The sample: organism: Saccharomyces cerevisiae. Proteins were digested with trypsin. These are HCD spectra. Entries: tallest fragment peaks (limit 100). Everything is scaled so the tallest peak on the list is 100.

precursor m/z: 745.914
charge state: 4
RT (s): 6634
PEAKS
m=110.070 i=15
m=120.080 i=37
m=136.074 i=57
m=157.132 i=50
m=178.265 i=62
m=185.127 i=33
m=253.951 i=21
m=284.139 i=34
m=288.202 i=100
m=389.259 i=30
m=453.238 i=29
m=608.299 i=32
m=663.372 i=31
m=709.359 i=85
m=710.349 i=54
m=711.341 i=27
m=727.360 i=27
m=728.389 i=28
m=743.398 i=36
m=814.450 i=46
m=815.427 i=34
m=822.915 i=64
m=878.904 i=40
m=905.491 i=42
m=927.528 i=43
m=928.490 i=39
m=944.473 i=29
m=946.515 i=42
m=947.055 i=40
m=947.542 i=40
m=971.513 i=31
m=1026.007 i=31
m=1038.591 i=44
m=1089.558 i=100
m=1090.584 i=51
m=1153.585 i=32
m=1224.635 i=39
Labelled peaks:
| m/z | ion |
|---|---|
| 1089.558 | y10 |
| 709.359 | y6 |
| 136.074 | imm(Y) |
| 814.450 | b8 |
| 1038.591 | b19 2+ |
| 927.528 | b9 |
| 905.491 | y8 |
| 120.080 | imm(F) |
| 743.398 | b7 |
| 389.259 | b3 |
| 453.238 | y8 2+ |
| 110.070 | imm(H) |
Interpretation: KFLPAADALLEM(+15.99)IVLHLPSPVTAQAYR
Confidence: 90%
Competing matches: none close
PTMs: oxidation on M12
Bond coverage: 7 of 26
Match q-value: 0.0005
Neutral mass: 2979.627 Da